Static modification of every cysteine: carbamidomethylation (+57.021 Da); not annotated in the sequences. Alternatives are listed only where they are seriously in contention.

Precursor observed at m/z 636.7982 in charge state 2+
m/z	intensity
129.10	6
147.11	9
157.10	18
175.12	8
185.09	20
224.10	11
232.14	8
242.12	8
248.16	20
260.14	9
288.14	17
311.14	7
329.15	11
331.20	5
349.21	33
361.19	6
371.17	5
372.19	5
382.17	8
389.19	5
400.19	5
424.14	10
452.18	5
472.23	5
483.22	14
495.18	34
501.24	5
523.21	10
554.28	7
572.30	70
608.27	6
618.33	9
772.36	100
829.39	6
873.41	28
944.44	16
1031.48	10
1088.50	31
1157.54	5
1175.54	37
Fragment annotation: 175.12 [y1 +R], 232.14 [y2 +G], 772.36 [y7], 873.41 [y8 +T], 944.44 [y9 +A], 1031.48 [y10 +S], 1088.50 [y11 +G], 1175.54 [y12 +S], 185.09 [b2 +PS], 242.12 [b3 +G], 329.15 [b4 +S], 400.19 [b5 +A], 501.24 [b6 +T], 1157.54 [y12-H2O], 224.10 [b3-H2O], 311.14 [b4-H2O], 382.17 [b5-H2O], 483.22 [b6-H2O], 157.10 [a2], 372.19 [a5]
Leading candidate: PSGSATPANEEGR 0.99
Elemental formula: C50H81N17O22
Error: +6.0 ppm
Share of listed intensity explained: 56%
Termini: one end was not made by the enzyme
Order not shown by the fragments: P7-E11

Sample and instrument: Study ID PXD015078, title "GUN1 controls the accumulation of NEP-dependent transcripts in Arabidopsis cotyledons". Taxon: Arabidopsis thaliana. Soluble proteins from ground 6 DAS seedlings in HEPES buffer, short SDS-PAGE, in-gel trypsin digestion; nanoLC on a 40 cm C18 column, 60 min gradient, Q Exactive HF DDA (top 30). The sample: strain: Col-0; genotype: wild type; material: seedlings (cotyledons); treatment: lincomycin; time: 6 days after sowing; extract: soluble protein fraction. Digestion was done with trypsin.